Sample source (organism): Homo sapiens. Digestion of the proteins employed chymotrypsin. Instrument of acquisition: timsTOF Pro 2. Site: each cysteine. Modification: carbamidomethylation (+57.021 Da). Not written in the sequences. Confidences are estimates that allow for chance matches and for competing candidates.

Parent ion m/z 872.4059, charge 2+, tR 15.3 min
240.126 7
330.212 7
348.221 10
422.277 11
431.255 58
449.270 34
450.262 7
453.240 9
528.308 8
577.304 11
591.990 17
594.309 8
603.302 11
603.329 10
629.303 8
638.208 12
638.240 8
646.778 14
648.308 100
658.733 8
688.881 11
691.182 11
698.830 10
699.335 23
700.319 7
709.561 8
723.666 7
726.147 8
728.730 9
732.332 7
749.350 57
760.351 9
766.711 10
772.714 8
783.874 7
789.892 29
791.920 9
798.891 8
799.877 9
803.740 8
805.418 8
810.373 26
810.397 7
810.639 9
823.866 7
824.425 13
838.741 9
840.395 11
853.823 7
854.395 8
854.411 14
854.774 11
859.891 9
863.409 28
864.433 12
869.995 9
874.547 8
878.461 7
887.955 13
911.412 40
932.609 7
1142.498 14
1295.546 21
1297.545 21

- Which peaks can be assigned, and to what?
  594.309 y5, 810.373 y7 +SE, 911.412 y8 +T, 1295.546 y12, 648.308 y12^2, 698.830 y13^2 +T, 749.350 y14^2 +T, 798.891 y15^2 +V, 603.302 b6, 789.892 b15^2, 528.308 b5-18, 863.409 parent-18^2

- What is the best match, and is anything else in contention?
  FVTTPGTETSETQKAM[+15.9949]
P(correct): 99%
Next best: n/a